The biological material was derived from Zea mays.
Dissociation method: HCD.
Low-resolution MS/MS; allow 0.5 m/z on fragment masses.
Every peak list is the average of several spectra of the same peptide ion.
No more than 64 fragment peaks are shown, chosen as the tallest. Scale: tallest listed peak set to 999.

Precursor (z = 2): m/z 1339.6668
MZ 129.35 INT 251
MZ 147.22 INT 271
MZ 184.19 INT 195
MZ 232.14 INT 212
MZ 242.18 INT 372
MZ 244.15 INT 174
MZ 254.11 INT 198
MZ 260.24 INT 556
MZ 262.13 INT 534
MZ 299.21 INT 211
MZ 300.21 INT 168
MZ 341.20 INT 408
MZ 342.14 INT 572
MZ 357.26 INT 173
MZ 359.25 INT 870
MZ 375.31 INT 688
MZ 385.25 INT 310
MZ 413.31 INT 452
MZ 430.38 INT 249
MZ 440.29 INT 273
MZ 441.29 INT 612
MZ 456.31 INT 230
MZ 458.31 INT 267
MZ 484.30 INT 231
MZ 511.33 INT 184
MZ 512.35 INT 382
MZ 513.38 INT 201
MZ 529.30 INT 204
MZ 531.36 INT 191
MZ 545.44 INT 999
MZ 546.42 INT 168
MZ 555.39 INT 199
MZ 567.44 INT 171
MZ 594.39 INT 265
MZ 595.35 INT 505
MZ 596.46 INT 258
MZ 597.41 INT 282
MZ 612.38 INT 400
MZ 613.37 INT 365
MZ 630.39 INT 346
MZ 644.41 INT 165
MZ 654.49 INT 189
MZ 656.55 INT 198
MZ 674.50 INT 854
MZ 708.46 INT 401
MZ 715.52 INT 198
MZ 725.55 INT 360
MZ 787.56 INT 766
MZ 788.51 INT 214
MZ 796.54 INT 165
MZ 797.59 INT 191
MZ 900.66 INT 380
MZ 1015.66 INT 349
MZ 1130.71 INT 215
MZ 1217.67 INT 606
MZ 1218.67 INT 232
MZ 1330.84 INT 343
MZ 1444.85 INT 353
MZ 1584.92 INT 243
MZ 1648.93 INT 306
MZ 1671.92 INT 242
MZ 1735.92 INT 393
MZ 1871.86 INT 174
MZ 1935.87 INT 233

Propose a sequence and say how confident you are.
QMVVATLAESGM[+15.9949]NLSDDIIEGIIDK
Conf.: 0.99

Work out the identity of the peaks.
y1 147.22 | y2 262.13 | y3 375.31 | y5 545.44 | y6 674.50 | y7 787.56 | y8 900.66 | y9 1015.66 | y10 1130.71 | y11 1217.67 | y13 1444.85 | y15 1648.93 | y16 1735.92 | y18 1935.87 | b2 260.24 | b3 359.25 | b4 458.31 | b5 529.30 | b6 630.39 | y2-H2O 244.15 | y3-H2O 357.26 | y6-H2O 656.55 | b2-H2O 242.18 | b3-H2O 341.20 | b3-NH3 342.14 | b4-H2O 440.29 | b4-NH3 441.29 | b5-H2O 511.33 | b5-NH3 512.35 | b6-H2O 612.38 | b7-H2O 725.55 | b8-H2O 796.54 | b8-NH3 797.59 | a2 232.14 | a4 430.38 | a7 715.52 | y5+i 546.42 | y7+i 788.51 | y11+i 1218.67

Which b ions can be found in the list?
b2, b3, b4, b5 and b6.

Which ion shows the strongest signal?
At m/z 545.44 the ion is y5, which denotes the last 5 residues (GIIDK), charge 1+.